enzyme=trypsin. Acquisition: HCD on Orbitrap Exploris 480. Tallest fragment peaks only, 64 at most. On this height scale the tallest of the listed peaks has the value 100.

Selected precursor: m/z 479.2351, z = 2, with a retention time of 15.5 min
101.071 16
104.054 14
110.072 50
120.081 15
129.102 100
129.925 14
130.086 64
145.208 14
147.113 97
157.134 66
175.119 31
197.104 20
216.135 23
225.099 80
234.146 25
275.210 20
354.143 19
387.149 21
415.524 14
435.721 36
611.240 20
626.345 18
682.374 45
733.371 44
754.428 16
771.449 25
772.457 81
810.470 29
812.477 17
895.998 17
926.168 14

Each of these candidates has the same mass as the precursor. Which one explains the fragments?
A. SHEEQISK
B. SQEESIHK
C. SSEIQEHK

Final answer: A, SHEEQISK.

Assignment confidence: secure, 99%
Labelled peaks: immonium Q = 101.071; immonium H = 110.072; y1-H2O = 129.102; y1-NH3 = 130.086; y1 = 147.113; a2 = 197.104; y2-H2O = 216.135; b2 = 225.099; y2 = 234.146; b3 = 354.143; internal EEQ = 387.149; y7(2+) = 435.721; b5 = 611.240; y6 = 733.371